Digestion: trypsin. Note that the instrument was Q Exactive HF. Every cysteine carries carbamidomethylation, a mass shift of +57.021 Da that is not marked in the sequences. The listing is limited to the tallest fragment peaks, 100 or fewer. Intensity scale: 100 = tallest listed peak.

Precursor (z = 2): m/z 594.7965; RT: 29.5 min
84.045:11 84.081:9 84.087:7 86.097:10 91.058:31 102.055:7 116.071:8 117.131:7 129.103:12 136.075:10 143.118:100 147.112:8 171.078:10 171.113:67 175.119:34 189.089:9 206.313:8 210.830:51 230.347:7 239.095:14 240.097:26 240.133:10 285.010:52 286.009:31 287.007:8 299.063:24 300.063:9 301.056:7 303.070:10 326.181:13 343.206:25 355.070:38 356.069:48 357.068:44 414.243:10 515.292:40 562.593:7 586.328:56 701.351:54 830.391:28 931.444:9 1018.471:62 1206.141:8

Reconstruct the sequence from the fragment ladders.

The precursor, m/z 594.7965 with charge state 2+, has neutral mass 1187.578 Da.

Starting from water plus a proton (19.018), the y series reads from the C-terminus:
y1 175.119: +156.101 = R
y3 343.206: +168.087 = a gap that fits A + P (order open)
y4 414.243: +71.037 = A
y5 515.292: +101.049 = T
y6 586.328: +71.036 = A
y7 701.351: +115.023 = D
y8 830.391: +129.040 = E
y9 931.444: +101.053 = T
y10 1018.471: +87.027 = S
From the last y ion up to MH+: 170.11 = a gap that fits A + V, or G + L/I (order open)

Putting the steps together: [170.11 Da]STEDATA[168.087 Da]R. This is not a full sequence.

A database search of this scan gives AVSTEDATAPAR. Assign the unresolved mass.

170.11: AV, 170.106 by calculation
168.087: PA, 168.090 by calculation
Its calculated mass is 1187.578 Da, and the precursor gives 1187.578.

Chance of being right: 0.99
Peak labels: y1 +R 175.119 | y3 +PA 343.206 | y4 +A 414.243 | y5 +T 515.292 | y6 +A 586.328 | y7 +D 701.351 | y8 +E 830.391 | y9 +T 931.444 | y10 +S 1018.471 | b2 +AV 171.113 | y3-NH3 326.181 | b3-H2O 240.133 | a2 143.118 | int. ST-H2O 171.078 | int. ST 189.089 | E-H2O immonium 84.045 | E immonium 102.055